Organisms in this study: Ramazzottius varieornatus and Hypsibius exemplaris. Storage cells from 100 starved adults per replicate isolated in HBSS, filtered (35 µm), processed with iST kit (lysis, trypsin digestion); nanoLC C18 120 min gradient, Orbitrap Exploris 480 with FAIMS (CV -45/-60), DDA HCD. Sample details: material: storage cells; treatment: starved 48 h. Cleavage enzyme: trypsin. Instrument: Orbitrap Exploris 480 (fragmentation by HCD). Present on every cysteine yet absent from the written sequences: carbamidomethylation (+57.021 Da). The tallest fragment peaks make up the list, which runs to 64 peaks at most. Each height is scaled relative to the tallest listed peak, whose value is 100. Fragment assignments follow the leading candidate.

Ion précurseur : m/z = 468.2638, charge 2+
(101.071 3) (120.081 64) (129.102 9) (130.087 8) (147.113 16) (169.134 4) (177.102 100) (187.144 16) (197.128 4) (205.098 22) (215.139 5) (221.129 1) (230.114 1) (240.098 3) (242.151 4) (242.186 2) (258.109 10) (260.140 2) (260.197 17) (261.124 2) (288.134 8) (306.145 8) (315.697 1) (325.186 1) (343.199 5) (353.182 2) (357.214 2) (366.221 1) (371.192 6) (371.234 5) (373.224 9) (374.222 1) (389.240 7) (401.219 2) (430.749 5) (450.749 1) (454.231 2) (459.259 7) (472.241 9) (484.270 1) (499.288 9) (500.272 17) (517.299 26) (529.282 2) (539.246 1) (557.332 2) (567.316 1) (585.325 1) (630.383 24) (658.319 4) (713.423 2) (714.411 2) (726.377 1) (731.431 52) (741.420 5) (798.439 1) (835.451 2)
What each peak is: 147.113 -> y1 +K | 260.197 -> y2 +L | 389.240 -> y3 +E | 517.299 -> y4 +Q | 630.383 -> y5 +I | 315.697 -> y5^2 | 731.431 -> y6 +T | 366.221 -> y6^2 | 205.098 -> b2 +GF | 306.145 -> b3 +T | 129.102 -> y1-H2O | 130.087 -> y1-NH3 | 242.186 -> y2-H2O | 499.288 -> y4-H2O | 500.272 -> y4-NH3 | 713.423 -> y6-H2O | 714.411 -> y6-NH3 | 357.214 -> y6-H2O^2 | 430.749 -> y7-H2O^2 | 288.134 -> b3-H2O | 401.219 -> b4-H2O | 529.282 -> b5-H2O | 658.319 -> b6-H2O | 177.102 -> a2 | 459.259 -> precursor-H2O^2 | 187.144 -> internal TI-CO | 197.128 -> internal TI-H2O | 215.139 -> internal TI | 230.114 -> internal QE-CO | 240.098 -> internal QE-H2O | 242.151 -> internal IQ | 258.109 -> internal QE | 325.186 -> internal TIQ-H2O | 343.199 -> internal TIQ | 353.182 -> internal IQE-H2O | 371.192 -> internal IQE | 472.241 -> internal TIQE | 101.071 -> imm(Q) | 120.081 -> imm(F)
ID: GFTIQELK, probability 99%
Modifications: none | Calculated monoisotopic mass: 934.5124 Da | Bonds covered: 6 of 7 | Protein match: Large ribosomal subunit protein eL13 (BV898_06792, A0A1W0WVI1) | Position in protein: 73-80 | Measured neutral mass: 934.513 Da